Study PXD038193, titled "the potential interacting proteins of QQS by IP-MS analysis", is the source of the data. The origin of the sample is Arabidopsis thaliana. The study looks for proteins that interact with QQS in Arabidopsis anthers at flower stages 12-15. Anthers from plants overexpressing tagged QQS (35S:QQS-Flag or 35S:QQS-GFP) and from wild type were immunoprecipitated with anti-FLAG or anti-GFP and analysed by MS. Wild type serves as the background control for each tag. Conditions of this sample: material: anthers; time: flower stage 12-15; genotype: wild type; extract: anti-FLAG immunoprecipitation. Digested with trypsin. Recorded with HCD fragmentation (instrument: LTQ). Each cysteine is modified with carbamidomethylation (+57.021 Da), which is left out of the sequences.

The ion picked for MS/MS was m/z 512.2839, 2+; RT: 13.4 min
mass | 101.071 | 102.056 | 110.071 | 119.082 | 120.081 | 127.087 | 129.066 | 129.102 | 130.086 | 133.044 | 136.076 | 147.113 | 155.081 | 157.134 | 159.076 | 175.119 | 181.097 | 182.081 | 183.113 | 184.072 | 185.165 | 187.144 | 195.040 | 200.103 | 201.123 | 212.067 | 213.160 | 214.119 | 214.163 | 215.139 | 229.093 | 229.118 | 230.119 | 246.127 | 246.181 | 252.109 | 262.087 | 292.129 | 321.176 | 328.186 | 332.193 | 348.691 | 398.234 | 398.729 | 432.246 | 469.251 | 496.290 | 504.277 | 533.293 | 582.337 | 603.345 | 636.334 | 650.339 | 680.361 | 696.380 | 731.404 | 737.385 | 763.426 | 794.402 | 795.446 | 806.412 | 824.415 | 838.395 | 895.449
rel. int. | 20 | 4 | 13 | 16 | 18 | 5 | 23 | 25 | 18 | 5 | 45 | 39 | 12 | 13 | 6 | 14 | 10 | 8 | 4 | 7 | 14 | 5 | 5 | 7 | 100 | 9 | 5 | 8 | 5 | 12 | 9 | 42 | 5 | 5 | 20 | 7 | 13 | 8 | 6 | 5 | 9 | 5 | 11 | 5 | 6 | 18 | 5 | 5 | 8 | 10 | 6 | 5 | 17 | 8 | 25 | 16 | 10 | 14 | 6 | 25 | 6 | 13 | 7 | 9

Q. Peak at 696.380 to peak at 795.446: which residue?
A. A gap of 99.066 fits valine (V), residue mass 99.068.

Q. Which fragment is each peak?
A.
147.113,y1
332.193,y3
469.251,y4
582.337,y5
696.380,y6
348.691,y6^2
795.446,y7
229.118,b2
328.186,b3
806.412,b7
129.102,y1-18
130.086,y1-17
201.123,a2
110.071,Imm-H

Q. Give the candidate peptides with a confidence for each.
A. DIVNIHNAK (0.99)
Looks chimeric with: NNNFTADVK, charge 2, m/z 511.75; its peaks: b2 229.093, y2 246.181, y4 432.246, y5 533.293, y6 680.361, y7 794.402